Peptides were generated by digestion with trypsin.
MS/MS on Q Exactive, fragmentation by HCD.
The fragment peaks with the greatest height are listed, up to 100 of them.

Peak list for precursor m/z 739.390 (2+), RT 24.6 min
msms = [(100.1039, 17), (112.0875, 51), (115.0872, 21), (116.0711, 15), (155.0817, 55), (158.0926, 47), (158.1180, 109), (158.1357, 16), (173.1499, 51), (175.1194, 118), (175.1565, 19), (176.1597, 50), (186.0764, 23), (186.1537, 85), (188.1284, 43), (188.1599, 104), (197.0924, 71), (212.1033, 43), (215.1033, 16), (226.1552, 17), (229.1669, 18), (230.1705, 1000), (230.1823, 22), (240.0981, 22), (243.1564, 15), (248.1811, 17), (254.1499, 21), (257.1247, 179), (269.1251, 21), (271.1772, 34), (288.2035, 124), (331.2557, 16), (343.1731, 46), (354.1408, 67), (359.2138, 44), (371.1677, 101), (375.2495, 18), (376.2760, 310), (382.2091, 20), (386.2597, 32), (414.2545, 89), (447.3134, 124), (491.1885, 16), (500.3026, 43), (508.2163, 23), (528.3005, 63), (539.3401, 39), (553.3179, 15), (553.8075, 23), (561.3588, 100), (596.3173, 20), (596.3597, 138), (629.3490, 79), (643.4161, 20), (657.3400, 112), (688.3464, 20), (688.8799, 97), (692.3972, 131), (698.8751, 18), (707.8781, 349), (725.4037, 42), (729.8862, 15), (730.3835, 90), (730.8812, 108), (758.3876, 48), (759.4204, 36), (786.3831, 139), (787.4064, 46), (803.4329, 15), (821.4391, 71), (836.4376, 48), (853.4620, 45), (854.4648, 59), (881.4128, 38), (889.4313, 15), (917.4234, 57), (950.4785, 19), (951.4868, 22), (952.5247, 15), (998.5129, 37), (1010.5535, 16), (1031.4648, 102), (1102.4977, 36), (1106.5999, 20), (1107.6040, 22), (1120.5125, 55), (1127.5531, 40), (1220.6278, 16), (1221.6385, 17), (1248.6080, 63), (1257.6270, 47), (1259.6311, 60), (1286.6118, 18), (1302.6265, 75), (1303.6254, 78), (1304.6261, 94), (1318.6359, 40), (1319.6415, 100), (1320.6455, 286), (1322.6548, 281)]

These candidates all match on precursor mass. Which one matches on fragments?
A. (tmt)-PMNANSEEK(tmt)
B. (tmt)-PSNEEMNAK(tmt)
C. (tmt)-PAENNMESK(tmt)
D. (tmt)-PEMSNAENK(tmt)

Candidate B: (tmt)-PSNEEMNAK(tmt). Matching the b and y ions to the spectrum gives 2 for A, 13 for B, 3 for C and 2 for D.

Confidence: 0.99
Fragment ions:
376.2760 → y1
447.3134 → y2
561.3588 → y3
692.3972 → y4
821.4391 → y5
950.4785 → y6
414.2545 → b2
528.3005 → b3
657.3400 → b4
786.3831 → b5
917.4234 → b6
1031.4648 → b7
1102.4977 → b8
803.4329 → y5-H2O
386.2597 → a2
500.3026 → a3
629.3490 → a4
758.3876 → a5
889.4313 → a6
730.3835 → prec-H2O^2+
730.8812 → prec-NH3^2+
230.1705 → intact tag
951.4868 → y6 M+1